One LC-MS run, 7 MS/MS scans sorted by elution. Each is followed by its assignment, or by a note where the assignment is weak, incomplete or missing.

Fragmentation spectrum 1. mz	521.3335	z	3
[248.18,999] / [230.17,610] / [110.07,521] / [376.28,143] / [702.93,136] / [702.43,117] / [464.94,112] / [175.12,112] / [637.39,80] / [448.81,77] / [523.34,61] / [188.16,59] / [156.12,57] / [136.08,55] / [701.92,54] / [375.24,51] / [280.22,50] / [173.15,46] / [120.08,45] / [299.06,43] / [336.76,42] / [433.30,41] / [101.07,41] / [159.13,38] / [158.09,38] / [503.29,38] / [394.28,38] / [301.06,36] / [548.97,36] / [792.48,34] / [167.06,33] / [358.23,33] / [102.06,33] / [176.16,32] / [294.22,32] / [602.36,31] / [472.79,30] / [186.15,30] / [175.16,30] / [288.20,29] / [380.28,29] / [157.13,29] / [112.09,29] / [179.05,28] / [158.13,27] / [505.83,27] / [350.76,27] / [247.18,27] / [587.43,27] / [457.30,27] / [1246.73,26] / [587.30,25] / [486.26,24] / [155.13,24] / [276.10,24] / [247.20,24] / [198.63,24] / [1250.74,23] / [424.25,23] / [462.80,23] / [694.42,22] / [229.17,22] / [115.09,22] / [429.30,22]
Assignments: tag ion (230.17); Imm-H (110.07); y1 (376.28); y3 (637.39); y2 (523.34); Imm-F (120.08); b3^2 (394.28); b1^2 (294.22); b2^2 (350.76); b1 (587.43); b4^2 (462.80)
Suggested sequence: (tmt)-K(tmt)ISHNFK(tmt) with an M+1 precursor
Estimated confidence: fair, 75%

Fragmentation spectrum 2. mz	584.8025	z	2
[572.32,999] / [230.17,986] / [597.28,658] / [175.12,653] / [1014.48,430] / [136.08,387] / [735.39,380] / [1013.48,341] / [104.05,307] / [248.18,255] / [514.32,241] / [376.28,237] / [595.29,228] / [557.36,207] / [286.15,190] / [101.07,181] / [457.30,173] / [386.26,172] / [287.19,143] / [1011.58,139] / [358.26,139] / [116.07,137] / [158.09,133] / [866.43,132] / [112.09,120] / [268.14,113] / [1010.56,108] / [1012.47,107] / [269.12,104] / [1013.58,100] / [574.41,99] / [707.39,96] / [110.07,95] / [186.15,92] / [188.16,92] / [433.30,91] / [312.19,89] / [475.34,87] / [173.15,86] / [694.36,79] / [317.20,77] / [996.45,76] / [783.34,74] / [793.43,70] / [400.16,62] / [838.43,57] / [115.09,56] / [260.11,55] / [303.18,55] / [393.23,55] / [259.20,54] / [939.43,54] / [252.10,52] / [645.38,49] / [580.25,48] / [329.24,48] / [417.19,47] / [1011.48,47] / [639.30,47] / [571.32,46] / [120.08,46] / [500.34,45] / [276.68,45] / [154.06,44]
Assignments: b4 (572.32); tag ion (230.17); y4 (597.28); y1 (175.12); Imm-Y (136.08); b5 (735.39); Imm-M (104.05); y2-17 (286.15); Imm-Q (101.07); b3 (457.30); b2 (386.26); b1 (287.19); a2 (358.26); y1-17 (158.09); b6 (866.43); Imm-R-17 (112.09); a5 (707.39); y6 (783.34); a6 (838.43); internal-MQ (260.11); y2 (303.18); a1 (259.20); y4-17 (580.25); y3-17 (417.19)
Suggested sequence: (tmt)-GVADYMQR
Estimated confidence: firm, 99%
Precursor error: -0.4 ppm | Protein: Fibrinogen gamma chain (FGG, I3JVB3) | Protein's organism: Oreochromis niloticus | Termini: one end was not made by the enzyme

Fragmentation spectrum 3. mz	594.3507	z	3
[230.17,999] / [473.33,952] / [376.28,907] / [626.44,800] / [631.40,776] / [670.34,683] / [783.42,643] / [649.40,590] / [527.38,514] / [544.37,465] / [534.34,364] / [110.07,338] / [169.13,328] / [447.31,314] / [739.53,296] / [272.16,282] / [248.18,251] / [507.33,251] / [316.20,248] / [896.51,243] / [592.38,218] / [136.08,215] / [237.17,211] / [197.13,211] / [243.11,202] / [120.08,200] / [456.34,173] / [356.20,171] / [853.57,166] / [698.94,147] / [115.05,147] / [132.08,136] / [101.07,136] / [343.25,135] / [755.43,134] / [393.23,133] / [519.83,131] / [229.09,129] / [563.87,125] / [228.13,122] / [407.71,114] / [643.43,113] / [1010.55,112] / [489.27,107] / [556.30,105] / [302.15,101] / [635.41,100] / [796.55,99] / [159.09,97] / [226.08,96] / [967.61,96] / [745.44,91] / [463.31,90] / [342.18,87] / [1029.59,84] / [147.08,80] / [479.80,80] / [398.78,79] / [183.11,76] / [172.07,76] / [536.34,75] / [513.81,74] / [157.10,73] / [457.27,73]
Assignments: tag ion (230.17); y2 (473.33); y1 (376.28); b3 (670.34); b4 (783.42); y3 (544.37); b5 (896.51); Imm-Y (136.08); y2^2 (237.17); Imm-Q (101.07); a4 (755.43); b1 (393.23); y4 (643.43); b6 (1010.55); b2 (556.30); internal-NQV (342.18)
Suggested sequence: (tmt)-YYNLLNQVAPK(tmt)
Estimated confidence: firm, 99%
Precursor error: +0.8 ppm | Protein: Lymphocyte cytosolic protein 1 (L-plastin) (LCP1, A0A669DPK6) | Protein's organism: Oreochromis niloticus | Termini: one end was not made by the enzyme

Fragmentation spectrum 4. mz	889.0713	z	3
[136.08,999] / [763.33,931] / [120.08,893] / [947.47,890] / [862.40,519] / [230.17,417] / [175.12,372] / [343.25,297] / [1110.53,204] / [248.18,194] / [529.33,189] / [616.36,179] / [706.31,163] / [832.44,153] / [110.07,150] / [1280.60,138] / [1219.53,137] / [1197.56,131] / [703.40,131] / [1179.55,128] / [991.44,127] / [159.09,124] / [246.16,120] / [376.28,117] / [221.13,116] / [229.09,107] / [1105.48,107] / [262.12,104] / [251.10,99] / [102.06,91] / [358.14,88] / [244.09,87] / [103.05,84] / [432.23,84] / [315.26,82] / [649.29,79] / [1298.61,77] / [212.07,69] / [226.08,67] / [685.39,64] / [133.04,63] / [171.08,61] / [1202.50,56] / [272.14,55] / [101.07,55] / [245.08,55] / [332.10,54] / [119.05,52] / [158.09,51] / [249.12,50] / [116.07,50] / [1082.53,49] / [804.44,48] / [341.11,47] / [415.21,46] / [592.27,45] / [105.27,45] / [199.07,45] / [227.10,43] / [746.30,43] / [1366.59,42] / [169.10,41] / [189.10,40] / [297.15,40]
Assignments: Imm-Y (136.08); y7 (763.33); Imm-F (120.08); b6 (947.47); y8 (862.40); tag ion (230.17); y1 (175.12); b1 (343.25); b7 (1110.53); b2 (529.33); b3 (616.36); y6 (706.31); b5 (832.44); b9-18 (1280.60); y11 (1219.53); b8 (1197.56); b4 (703.40); b8-18 (1179.55); y9 (991.44); Imm-W (159.09); y2 (246.16); internal-TF-28 (221.13); internal-NN (229.09); y10 (1105.48); internal-FN (262.12); internal-YS (251.10); Imm-E (102.06); internal-NNE (358.14); internal-NE (244.09); y3 (432.23); a1 (315.26); y5 (649.29); b9 (1298.61); internal-NE-18 (226.08); b4-18 (685.39); Imm-C(cam) (133.04); y11-17 (1202.50); internal-ED (245.08); internal-GGGC(cam) (332.10); y1-17 (158.09); internal-TF (249.12); a7 (1082.53); a5 (804.44); y3-17 (415.21); y4 (592.27); y7-17 (746.30); y12 (1366.59)
Suggested sequence: (tmt)-LWSSEDYSTFNNEVGGGC(cam)WAR with an M+1 precursor
Estimated confidence: firm, 99%
Protein: Galactocerebrosidase (GALC, A0A669E2B0) | Protein's organism: Oreochromis niloticus

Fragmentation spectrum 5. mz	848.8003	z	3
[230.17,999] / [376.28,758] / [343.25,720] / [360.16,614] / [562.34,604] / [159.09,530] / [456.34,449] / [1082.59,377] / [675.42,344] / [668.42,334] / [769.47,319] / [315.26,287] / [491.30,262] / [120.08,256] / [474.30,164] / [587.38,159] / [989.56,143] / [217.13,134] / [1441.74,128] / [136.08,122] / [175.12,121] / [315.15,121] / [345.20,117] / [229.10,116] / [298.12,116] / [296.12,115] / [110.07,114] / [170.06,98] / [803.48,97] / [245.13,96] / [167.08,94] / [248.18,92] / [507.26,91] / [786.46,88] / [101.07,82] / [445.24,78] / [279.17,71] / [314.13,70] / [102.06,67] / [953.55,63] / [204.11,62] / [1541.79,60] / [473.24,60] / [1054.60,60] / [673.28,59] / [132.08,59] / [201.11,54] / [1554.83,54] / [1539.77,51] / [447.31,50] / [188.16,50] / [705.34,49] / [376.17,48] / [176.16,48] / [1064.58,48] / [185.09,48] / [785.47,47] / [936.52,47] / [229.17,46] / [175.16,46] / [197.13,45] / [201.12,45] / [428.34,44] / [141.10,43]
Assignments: tag ion (230.17); y1 (376.28); b1 (343.25); internal-PFD (360.16); y3 (562.34); Imm-W (159.09); b2 (456.34); b8 (1082.59); y4 (675.42); b4 (668.42); b5 (769.47); a1 (315.26); y2 (491.30); Imm-F (120.08); y6 (989.56); internal-PF-28 (217.13); b11 (1441.74); internal-WQ (315.15); internal-PDT-18 (296.12); y5 (803.48); internal-PF (245.13); internal-PS-18 (167.08); y5-17 (786.46); Imm-Q (101.07); internal-PDT (314.13); Imm-E (102.06); b7 (953.55); internal-PFDI (473.24); a8 (1054.60); internal-PSEPFD (673.28); b12 (1554.83); b8-18 (1064.58); internal-PS (185.09); y5-18 (785.47); a2 (428.34)
Suggested sequence: (tmt)-LLPDTPSEPFDIWQIADK(tmt) with an M+1 precursor
Estimated confidence: firm, 99%
Protein: Collagen alpha-1(XII) chain (col12a1a, I3JMU3) | Protein's organism: Oreochromis niloticus

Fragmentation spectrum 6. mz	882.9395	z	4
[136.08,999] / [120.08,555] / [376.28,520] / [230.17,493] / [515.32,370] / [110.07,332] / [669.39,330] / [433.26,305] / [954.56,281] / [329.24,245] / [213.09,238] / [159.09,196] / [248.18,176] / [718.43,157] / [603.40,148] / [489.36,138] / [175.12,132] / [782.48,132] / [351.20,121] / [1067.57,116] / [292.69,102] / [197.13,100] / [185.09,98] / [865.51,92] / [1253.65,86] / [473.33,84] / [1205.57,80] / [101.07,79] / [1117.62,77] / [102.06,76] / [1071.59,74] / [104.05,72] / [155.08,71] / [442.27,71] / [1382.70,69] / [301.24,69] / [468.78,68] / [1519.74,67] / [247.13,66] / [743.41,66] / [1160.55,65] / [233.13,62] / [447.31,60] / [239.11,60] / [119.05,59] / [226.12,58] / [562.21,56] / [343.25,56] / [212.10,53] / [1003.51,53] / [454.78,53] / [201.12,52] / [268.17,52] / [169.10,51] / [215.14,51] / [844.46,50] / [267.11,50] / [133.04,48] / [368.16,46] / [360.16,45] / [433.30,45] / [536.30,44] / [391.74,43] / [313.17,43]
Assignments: Imm-Y (136.08); Imm-F (120.08); y1 (376.28); tag ion (230.17); b2 (515.32); Imm-H (110.07); b4 (669.39); b7 (954.56); b1 (329.24); internal-PD (213.09); Imm-W (159.09); y4 (718.43); y3 (603.40); y2 (489.36); b5 (782.48); y4-17^2 (351.20); y6 (1067.57); internal-LT-18 (197.13); internal-PD-28 (185.09); b6-18 (865.51); y7 (1253.65); y17^2 (1205.57); b8 (1117.62); Imm-E (102.06); internal-PG (155.08); y8 (1382.70); a1 (301.24); internal-TH (239.11); internal-PDFSD (562.21); internal-VT (201.12); internal-PGL (268.17); internal-LT (215.14); internal-HE (267.11); internal-THE (368.16); internal-PDF (360.16)
Suggested sequence: (tmt)-VWPGLTAYPDFSDEVTHEWWYDNLK(tmt) with an M+2 precursor
Estimated confidence: firm, 99%
Protein: Alpha glucosidase 2 (gaa2, I3J7K9) | Protein's organism: Oreochromis niloticus

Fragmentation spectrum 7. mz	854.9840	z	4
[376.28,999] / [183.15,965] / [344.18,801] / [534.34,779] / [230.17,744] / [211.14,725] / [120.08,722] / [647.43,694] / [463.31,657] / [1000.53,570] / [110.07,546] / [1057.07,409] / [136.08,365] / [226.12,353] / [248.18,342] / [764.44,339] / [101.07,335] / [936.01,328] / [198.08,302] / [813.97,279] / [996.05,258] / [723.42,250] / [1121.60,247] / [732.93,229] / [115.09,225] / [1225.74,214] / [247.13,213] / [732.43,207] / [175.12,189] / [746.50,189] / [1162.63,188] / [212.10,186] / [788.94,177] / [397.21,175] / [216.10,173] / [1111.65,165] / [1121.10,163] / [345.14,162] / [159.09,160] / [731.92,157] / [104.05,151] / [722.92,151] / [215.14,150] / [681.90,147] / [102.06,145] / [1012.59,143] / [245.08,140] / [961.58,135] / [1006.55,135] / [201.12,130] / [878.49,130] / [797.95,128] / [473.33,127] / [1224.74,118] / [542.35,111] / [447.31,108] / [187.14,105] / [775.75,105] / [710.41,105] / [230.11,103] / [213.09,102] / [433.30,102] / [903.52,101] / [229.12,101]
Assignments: y1 (376.28); y3 (534.34); tag ion (230.17); y4 (647.43); y2 (463.31); b13^2 (1000.53); b14^2 (1057.07); b9^2 (764.44); Imm-Q (101.07); b12^2 (936.01); b10^2 (813.97); b15^2 isotope (1121.60); y5 (746.50); b16-18^2 (1162.63); b15^2 (1121.10); Imm-E (102.06); y7 (961.58); b11^2 (878.49)
Suggested sequence: (tmt)-QELQEELAK(tmt)VEDEIQTLSQVLASK(tmt) with an M+1 precursor
Estimated confidence: firm, 98%
Protein: Tumor protein D52 (tpd52, I3J348) | Protein's organism: Oreochromis niloticus

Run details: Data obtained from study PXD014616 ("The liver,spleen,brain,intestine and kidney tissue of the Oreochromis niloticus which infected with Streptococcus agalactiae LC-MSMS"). The sample originates from Oreochromis niloticus niloticus. Nile tilapia were infected with a virulent Streptococcus agalactiae strain (HN016) or its attenuated passage-derived strain (YM001), alongside uninfected controls, to study how the pathogen causes acute meningitis. Host tissues were analysed by TMT-labelled quantitative proteomics with high-pH peptide fractionation. Experimental condition: fraction: 10. Protease used: trypsin. The instrument was Q Exactive, and the fragmentation method was HCD.